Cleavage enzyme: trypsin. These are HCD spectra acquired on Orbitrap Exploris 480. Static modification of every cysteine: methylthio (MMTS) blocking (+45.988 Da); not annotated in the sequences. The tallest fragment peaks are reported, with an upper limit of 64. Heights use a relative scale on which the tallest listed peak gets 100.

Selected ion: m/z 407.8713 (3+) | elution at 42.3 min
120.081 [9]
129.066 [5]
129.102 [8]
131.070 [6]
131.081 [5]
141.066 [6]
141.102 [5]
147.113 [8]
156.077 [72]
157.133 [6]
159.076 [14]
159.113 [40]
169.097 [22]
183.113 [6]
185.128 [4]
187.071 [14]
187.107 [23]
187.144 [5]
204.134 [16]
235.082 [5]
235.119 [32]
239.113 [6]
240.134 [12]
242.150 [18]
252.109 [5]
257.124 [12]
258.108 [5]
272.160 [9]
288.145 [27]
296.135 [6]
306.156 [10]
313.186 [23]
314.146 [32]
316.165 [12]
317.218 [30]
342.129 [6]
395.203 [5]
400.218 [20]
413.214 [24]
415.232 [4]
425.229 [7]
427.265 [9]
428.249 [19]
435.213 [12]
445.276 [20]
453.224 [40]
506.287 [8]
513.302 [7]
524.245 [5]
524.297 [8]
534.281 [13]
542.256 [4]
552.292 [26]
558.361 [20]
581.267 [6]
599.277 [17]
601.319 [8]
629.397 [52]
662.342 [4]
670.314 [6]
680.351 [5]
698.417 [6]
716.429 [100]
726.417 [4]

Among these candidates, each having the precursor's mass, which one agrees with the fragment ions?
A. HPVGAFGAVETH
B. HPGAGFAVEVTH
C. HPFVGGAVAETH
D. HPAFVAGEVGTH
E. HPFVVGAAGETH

Answer: D (HPAFVAGEVGTH). Tally of matched b and y ions: 4 for A, 4 for B, 4 for C, 13 for D and 4 for E.

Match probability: 0.99
Annotated peaks: 156.08 -> y1, 257.12 -> y2, 129.07 -> y2^2+, 314.15 -> y3, 413.21 -> y4, 542.26 -> y5, 599.28 -> y6, 670.31 -> y7, 235.12 -> b2, 306.16 -> b3, 453.22 -> b4, 552.29 -> b5, 680.35 -> b7, 239.11 -> y2-18, 296.14 -> y3-18, 395.20 -> y4-18, 524.25 -> y5-18, 581.27 -> y6-18, 288.15 -> b3-18, 435.21 -> b4-18, 534.28 -> b5-18, 662.34 -> b7-18, 425.23 -> a4, 524.30 -> a5, 258.11 -> int AGE, 316.17 -> int PAF, 415.23 -> int PAFV, 120.08 -> imm F